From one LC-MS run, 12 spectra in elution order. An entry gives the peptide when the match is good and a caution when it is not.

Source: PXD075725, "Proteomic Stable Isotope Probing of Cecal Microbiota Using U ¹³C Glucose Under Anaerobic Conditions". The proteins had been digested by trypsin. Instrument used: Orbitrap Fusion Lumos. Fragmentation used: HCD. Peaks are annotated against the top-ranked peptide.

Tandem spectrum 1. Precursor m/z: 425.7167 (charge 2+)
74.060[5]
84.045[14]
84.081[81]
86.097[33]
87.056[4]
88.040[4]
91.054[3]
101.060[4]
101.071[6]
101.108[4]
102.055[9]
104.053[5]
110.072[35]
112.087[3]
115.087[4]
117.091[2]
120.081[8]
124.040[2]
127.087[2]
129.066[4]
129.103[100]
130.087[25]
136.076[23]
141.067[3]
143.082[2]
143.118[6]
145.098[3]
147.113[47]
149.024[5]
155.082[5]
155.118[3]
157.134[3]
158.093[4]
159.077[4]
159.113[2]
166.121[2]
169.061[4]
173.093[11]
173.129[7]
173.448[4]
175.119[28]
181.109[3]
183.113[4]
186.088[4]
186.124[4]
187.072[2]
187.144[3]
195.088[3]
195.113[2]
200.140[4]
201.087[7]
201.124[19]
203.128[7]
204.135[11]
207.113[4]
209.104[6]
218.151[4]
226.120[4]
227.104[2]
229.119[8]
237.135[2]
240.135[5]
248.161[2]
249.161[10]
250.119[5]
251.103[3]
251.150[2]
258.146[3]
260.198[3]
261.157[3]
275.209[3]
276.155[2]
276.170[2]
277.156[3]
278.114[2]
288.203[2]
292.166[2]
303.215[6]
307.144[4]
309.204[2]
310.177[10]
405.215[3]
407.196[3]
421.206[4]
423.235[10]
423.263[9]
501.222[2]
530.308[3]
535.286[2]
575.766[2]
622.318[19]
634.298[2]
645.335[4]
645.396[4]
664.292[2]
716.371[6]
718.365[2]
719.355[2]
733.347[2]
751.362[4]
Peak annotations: y1 +R at 175.12; y5 at 535.29; y6 +S at 622.32; y7 +E at 751.36; b2 +VE at 229.12; y1-17 at 158.09; y7-18 at 733.35; a2 at 201.12; imm. T at 74.06; imm. E-18 at 84.05; imm. E at 102.06; imm. R-17 at 112.09
Top hit: VESSTTAR
Probability: 0.55
Next best: none found
Precursor neutral mass: 849.419 Da

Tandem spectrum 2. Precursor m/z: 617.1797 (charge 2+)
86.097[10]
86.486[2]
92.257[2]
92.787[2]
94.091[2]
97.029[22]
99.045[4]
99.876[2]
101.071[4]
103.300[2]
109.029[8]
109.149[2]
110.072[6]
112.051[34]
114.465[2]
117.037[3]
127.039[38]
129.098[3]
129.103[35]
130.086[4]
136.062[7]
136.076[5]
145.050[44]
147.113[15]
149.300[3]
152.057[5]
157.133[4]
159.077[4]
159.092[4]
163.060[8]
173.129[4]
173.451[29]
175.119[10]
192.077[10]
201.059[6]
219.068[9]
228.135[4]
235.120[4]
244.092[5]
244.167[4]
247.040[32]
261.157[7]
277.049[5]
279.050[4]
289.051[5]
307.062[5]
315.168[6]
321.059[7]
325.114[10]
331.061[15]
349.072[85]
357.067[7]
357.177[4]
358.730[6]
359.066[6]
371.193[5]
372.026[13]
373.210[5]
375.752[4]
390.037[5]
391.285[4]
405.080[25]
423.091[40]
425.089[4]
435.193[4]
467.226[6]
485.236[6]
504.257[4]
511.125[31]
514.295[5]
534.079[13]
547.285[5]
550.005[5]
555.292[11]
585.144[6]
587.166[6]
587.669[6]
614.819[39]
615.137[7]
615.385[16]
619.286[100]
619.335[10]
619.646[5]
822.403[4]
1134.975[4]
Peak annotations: -
Top hit: no reliable match
Precursor neutral mass: 1232.345 Da

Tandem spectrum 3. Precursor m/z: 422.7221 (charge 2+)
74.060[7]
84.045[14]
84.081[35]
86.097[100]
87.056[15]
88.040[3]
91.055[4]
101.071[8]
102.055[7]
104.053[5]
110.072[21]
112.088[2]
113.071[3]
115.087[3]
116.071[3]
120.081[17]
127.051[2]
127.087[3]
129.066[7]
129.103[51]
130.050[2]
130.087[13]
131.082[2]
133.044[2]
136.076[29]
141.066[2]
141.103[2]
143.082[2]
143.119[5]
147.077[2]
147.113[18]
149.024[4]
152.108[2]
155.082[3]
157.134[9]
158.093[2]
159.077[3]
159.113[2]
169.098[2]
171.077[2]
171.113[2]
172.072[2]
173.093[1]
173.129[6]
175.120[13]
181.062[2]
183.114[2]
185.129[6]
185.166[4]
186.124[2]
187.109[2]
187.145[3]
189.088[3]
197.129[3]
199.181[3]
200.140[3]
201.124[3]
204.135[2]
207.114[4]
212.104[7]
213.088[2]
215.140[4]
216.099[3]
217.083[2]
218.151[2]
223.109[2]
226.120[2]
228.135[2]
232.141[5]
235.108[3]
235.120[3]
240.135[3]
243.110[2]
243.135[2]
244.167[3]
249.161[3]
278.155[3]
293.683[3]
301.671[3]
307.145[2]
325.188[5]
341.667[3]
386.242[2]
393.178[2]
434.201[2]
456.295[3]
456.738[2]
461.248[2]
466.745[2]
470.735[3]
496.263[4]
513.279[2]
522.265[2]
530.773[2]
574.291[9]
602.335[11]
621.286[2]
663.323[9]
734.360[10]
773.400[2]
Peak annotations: y1 +K at 147.11; y2 +M at 278.16; y5 +PNI at 602.34; y5^2 at 301.67; y7 +GN at 773.40; b2 +AG at 129.07; b3 +N at 243.11; y1-18 at 129.10; y1-17 at 130.09; a2 at 101.07; internal PNI at 325.19; imm. K-17 at 84.08; imm. L/I at 86.10; imm. N at 87.06; imm. M at 104.05
Top hit: AGNPNIMK
Probability: 0.55
Next best: none found
Precursor neutral mass: 843.430 Da

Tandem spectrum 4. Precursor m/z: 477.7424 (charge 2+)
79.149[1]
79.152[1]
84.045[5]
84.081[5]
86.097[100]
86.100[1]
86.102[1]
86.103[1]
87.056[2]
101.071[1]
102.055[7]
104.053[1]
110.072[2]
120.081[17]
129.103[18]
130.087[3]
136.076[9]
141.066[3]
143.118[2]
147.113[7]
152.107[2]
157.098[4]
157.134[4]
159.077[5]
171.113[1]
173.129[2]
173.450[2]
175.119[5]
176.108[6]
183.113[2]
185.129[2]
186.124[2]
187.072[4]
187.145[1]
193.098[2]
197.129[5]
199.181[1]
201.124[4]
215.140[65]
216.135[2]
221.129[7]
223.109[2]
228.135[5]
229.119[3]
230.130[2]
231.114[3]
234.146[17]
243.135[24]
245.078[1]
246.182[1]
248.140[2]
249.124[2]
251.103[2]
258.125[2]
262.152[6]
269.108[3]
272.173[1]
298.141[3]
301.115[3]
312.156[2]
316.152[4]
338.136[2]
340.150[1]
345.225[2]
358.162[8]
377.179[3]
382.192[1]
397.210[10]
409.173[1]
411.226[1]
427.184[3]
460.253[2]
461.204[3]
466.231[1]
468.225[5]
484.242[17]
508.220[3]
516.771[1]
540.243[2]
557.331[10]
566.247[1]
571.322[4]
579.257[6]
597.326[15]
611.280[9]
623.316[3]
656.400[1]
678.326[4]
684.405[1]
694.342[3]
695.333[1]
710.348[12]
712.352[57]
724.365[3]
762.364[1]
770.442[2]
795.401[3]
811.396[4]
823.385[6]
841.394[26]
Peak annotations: y1 +K at 147.11; y2 +S at 234.15; y3 +Y at 397.21; y4 +S at 484.24; y5 +L at 597.33; y6 +D at 712.35; y7 +E at 841.39; b2 +LE at 243.14; b3 +D at 358.16; y1-18 at 129.10; y1-17 at 130.09; y2-18 at 216.14; y4-18 at 466.23; y6-18 at 694.34; y6-17 at 695.33; y7-18 at 823.39; b3-18 at 340.15; a2 at 215.14; internal LS-28 at 173.13; internal LS-18 at 183.11; internal LS at 201.12; internal SY-28 at 223.11; internal DL at 229.12; internal ED at 245.08; internal SY at 251.10; internal DLS-18 at 298.14; internal DLS at 316.15; internal SYS at 338.14; imm. E-18 at 84.05; imm. K-17 at 84.08; imm. L/I at 86.10; imm. E at 102.06; imm. Y at 136.08
Top hit: LEDLSYSK
Probability: 0.98
Next best: none found
Formula: C42H67N9O16
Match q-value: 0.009
Precursor neutral mass: 953.470 Da
Further peaks fit a co-eluting peptide: GVAIAYDSR/2 at m/z 476.25, with b2 at 157.10; y1 at 175.12; b3 at 228.14; y2 at 262.15; y3 at 377.18; y4 at 540.24; y5 at 611.28; y6 at 724.37; y7 at 795.40

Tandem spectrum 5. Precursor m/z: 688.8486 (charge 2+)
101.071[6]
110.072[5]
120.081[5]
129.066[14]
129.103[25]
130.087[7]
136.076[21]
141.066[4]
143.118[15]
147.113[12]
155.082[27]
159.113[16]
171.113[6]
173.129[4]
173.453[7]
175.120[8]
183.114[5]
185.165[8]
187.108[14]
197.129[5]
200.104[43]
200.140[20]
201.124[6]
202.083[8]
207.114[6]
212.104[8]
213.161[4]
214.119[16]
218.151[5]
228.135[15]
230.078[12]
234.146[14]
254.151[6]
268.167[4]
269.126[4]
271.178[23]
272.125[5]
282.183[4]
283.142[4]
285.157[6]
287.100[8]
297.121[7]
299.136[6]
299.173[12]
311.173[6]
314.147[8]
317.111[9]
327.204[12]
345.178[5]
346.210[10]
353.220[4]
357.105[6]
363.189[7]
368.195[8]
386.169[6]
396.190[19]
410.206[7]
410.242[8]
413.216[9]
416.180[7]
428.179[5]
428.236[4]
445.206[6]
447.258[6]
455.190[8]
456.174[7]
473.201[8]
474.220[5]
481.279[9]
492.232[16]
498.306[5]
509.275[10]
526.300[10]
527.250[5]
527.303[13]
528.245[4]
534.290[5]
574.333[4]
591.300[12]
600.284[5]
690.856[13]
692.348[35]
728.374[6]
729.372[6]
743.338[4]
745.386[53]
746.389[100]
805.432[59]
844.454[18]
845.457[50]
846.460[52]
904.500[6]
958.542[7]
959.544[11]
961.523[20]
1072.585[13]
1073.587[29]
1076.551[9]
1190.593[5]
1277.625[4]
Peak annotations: -
Top hit: unidentified
Precursor neutral mass: 1375.683 Da

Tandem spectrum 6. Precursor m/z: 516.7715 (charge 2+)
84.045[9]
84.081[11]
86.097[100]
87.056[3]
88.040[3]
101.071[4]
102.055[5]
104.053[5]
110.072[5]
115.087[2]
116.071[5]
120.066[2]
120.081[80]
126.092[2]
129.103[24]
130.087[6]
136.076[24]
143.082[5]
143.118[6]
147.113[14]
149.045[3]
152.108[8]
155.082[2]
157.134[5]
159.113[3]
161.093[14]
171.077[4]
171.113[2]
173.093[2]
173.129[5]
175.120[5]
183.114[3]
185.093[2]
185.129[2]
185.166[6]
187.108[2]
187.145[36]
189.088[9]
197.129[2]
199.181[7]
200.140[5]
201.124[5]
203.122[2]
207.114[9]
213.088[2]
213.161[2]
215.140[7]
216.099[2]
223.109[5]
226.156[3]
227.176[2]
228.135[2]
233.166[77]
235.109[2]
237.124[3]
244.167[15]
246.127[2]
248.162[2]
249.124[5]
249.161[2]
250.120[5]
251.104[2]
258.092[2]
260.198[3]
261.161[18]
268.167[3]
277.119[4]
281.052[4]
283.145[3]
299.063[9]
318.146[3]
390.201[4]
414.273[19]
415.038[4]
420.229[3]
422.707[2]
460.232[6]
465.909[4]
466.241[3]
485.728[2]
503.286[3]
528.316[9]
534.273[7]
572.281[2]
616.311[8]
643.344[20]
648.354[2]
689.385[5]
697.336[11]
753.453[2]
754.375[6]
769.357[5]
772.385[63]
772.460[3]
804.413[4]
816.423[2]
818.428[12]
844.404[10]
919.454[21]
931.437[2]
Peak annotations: y1 +K at 147.11; y2 +I at 260.20; y4 +PG at 414.27; y5 +N at 528.32; y6 +D at 643.34; y7 +E at 772.39; y8 +F at 919.45; y8^2 at 460.23; b2 +LF at 261.16; b3 +E at 390.20; y1-18 at 129.10; y1-17 at 130.09; y7-18 at 754.38; a2 at 233.17; internal GI-28 at 143.12; internal PG at 155.08; internal GI at 171.11; internal FE-28 at 249.12; internal PGI at 268.17; internal FE at 277.12; imm. E-18 at 84.05; imm. K-17 at 84.08; imm. L/I at 86.10; imm. N at 87.06; imm. D at 88.04; imm. E at 102.06; imm. F at 120.08
Top hit: LFEDNPGIK
Probability: 0.95
Next best: none found
Formula: C47H73N11O15
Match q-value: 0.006
Precursor neutral mass: 1031.528 Da

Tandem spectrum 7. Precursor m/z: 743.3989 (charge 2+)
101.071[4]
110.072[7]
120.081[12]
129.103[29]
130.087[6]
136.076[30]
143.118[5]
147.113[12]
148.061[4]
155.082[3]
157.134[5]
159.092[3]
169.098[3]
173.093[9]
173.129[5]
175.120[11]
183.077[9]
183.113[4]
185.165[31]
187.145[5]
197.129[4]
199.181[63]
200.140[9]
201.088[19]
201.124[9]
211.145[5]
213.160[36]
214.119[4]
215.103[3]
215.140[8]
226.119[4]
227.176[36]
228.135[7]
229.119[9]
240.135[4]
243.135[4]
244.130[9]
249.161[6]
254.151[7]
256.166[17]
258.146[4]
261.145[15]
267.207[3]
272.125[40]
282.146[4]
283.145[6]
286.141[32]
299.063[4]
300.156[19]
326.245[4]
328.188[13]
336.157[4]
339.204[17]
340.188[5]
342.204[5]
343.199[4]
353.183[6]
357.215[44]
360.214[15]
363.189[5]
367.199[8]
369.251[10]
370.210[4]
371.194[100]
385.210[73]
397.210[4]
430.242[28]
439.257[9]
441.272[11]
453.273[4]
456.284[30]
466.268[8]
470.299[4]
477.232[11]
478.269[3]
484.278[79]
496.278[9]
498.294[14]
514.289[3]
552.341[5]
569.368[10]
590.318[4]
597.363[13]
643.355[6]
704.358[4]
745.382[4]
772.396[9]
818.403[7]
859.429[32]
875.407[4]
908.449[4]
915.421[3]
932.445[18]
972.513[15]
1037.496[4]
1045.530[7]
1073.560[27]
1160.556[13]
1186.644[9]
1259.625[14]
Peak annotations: y1 +E at 148.06; y8 at 859.43; y9 +L at 972.51; y10 +T at 1073.56; y11 +I at 1186.64; b3 +AVE at 300.16; b5 +IT at 514.29; b3-18 at 282.15; b5-18 at 496.28; a2 at 143.12; imm. Q at 101.07
Top hit: AVEITLADIARQGE
Probability: 0.50
Next best: none found
Precursor neutral mass: 1484.783 Da

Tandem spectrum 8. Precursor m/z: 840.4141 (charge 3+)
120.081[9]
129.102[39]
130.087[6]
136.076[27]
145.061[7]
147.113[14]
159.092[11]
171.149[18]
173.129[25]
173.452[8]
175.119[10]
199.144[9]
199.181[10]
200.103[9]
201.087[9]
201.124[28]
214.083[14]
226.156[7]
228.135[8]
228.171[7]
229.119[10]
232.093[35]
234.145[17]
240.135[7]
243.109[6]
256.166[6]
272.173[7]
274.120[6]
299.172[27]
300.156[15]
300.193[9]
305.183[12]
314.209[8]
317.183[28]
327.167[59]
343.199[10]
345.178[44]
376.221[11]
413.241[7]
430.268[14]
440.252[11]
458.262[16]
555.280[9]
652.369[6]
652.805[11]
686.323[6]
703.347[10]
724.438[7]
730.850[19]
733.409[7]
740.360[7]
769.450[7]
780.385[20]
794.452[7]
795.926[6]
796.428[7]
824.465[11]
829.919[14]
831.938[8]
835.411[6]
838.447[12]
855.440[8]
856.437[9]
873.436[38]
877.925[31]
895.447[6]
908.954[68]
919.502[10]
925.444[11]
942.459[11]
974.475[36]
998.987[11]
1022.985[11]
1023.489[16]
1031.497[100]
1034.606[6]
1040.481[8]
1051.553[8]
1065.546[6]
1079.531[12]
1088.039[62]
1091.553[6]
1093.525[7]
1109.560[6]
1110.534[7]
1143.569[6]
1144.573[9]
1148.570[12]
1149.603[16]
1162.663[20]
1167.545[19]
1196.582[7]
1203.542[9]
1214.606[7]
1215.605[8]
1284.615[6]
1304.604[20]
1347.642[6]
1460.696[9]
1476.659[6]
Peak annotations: y1 +K at 147.11; y2 +S at 234.15; y3 +A at 305.18; y5 +YS at 555.28; y7 +AN at 740.36; y9 +GQ at 925.44; y12 +GNA at 1167.55; y13 +H at 1304.60; y13^2 at 652.81; y15 +GV at 1460.70; y15^2 at 730.85; y16^2 +V at 780.39; y17^2 +V at 829.92; y18^2 +S at 873.44; y1-18 at 129.10; y1-17 at 130.09; y25-18^2 at 1215.61; b21-17^2 at 974.48; internal GNA at 243.11; internal VVG at 256.17; internal SII at 314.21; internal SVVG at 343.20; imm. Y at 136.08
Top hit: AGSIINMSSVVGVHGNAGQANYSASK
Probability: 0.85
Next best: SGSIINM[Oxidation]ASVVGVHGNAGQANYAASK, 0.15
The evidence is split between these peptides.
Formula: C105H171N33O37S
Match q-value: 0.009
Precursor neutral mass: 2518.220 Da

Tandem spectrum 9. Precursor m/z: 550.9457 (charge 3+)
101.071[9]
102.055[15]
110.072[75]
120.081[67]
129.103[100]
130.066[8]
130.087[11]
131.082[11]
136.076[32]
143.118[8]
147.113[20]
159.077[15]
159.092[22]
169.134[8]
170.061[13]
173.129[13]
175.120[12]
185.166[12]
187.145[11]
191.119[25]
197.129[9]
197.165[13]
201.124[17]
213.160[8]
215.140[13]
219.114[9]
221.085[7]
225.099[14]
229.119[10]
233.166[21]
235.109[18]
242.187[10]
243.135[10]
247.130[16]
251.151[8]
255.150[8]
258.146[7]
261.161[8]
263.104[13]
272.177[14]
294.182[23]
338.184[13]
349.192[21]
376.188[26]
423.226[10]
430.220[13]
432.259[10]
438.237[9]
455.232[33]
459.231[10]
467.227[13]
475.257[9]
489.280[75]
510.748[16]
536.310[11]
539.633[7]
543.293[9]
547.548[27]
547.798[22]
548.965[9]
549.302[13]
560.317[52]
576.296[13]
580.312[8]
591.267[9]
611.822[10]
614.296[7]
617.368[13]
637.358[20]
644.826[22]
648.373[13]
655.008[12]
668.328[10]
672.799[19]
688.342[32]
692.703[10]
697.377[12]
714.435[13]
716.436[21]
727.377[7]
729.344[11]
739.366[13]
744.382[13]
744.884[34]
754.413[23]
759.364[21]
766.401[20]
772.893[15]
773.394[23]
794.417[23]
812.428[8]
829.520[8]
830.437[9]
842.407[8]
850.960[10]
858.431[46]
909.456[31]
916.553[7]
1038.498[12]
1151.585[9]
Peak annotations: y1 +K at 147.11; y2 +F at 294.18; y3 +E at 423.23; y4 +L at 536.31; y5 +T at 637.36; y6 +E at 766.40; y10^2 at 611.82; y1-18 at 129.10; y1-17 at 130.09; b6-18 at 668.33; b7-18 at 739.37; a1 at 102.06; imm. Q at 101.07; imm. F at 120.08
Top hit: EDALKEAQETLEFK
Probability: 0.90
Next best: none found
Formula: C72H115N17O27
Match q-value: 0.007
Precursor neutral mass: 1649.815 Da

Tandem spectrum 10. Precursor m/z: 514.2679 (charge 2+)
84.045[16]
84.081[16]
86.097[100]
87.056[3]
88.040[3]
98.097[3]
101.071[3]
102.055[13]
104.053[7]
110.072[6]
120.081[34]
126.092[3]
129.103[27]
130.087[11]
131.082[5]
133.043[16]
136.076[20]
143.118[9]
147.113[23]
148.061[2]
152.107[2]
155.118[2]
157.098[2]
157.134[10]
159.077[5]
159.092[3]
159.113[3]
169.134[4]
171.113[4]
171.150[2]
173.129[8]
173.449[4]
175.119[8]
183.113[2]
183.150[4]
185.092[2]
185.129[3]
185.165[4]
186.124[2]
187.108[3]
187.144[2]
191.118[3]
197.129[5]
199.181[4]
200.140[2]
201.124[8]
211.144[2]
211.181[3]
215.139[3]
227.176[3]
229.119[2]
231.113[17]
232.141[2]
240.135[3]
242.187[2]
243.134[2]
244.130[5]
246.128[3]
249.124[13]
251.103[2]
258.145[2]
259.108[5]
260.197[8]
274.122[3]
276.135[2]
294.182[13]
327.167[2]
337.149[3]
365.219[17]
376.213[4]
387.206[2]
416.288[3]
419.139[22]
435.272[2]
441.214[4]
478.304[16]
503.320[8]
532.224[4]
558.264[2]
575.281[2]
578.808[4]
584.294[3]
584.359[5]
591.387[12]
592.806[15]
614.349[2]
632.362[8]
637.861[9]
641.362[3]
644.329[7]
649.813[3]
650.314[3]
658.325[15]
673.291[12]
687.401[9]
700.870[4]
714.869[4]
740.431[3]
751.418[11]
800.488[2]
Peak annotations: y1 +K at 147.11; y2 +F at 294.18; y3 +A at 365.22; y4 +L at 478.30; y5 +L at 591.39; y6 +C[Carbamidomethyl] at 751.42; y6^2 at 376.21; y1-18 at 129.10; y1-17 at 130.09; b2-18 at 259.11; b3-18 at 419.14; b4-18 at 532.22; a1 at 102.06; a2 at 249.12; internal LA-28 at 157.13; internal LA at 185.13; internal LL-28 at 199.18; internal LL at 227.18; internal C[Carbamidomethyl]L-28 at 246.13; internal C[Carbamidomethyl]L at 274.12; internal C[Carbamidomethyl]LL at 387.21; imm. E-18 at 84.05; imm. K-17 at 84.08; imm. L/I at 86.10; imm. F at 120.08; imm. C(cam) at 133.04
Top hit: EFC[Carbamidomethyl]LLAFK
Probability: 0.98
Next best: none found
Formula: C49H74N10O12S
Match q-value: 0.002
Precursor neutral mass: 1026.521 Da

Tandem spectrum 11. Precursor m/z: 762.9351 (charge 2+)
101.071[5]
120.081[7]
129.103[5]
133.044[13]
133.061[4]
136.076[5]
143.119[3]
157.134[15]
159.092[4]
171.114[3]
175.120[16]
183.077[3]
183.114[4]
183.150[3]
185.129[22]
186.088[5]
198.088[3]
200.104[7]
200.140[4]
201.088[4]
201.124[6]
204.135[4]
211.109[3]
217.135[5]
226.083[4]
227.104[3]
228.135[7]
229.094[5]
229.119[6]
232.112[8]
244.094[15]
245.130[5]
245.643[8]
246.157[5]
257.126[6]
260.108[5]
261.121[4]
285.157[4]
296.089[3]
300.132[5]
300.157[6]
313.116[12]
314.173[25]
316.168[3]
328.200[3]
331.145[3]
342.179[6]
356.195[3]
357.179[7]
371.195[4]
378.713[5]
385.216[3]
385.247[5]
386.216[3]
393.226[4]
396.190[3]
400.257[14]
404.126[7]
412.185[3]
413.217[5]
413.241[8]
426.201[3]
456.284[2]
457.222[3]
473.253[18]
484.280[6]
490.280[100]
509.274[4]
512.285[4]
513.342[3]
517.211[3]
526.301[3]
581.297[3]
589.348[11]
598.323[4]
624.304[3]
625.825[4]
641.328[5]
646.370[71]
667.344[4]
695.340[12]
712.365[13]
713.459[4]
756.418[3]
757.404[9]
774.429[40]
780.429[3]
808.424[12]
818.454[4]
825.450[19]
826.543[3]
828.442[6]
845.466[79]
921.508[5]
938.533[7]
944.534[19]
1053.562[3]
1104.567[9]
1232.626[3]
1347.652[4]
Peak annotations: y2 +GK at 204.14; y4 +PV at 400.26; y5 +L at 513.34; y7 +SI at 713.46; y8 +L at 826.54; b2 +VQ at 228.14; y1-18 at 129.10; b2-17 at 211.11; a2 at 200.14; imm. Q at 101.07
Top hit: VQDNELLSILPVGK
Probability: 0.45
Next best: none found
Precursor neutral mass: 1523.856 Da
Further peaks fit a co-eluting peptide: LAEVANNIIDQC[Carbamidomethyl]VAQGVPFAR/3 at m/z 762.39, with y1 at 175.12; b2 at 185.13; y2 at 246.16; b3 at 314.17; y3 at 393.23; b4 at 413.24; b5 at 484.28; y4 at 490.28; y5 at 589.35; b6 at 598.32; y6 at 646.37; b7 at 712.37; y7 at 774.43; b8 at 825.45; y8 at 845.47; b9 at 938.53; y9 at 944.53; b10 at 1053.56; y10 at 1104.57; y11 at 1232.63; y12 at 1347.65

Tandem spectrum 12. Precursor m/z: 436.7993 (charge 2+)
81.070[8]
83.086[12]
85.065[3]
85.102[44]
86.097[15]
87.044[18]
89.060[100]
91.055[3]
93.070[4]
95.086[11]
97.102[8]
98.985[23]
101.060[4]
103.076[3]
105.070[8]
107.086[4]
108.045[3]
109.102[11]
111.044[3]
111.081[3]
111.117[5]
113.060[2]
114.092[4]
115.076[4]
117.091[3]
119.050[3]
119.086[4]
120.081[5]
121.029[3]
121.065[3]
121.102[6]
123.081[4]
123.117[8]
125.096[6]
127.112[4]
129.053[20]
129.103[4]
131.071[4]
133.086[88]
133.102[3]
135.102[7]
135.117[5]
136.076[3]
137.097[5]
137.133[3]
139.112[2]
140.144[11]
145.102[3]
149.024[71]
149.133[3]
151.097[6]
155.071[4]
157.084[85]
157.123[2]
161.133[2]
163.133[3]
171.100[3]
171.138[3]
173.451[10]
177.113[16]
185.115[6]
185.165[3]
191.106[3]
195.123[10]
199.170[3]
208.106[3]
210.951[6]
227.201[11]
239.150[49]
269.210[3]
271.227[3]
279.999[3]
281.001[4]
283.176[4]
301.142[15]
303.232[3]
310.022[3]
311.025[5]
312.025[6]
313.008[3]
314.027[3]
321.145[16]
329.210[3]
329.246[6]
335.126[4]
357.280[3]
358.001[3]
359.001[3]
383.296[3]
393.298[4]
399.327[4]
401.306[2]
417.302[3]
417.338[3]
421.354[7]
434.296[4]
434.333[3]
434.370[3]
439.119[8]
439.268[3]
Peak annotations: -
Top hit: unassigned
Precursor neutral mass: 871.584 Da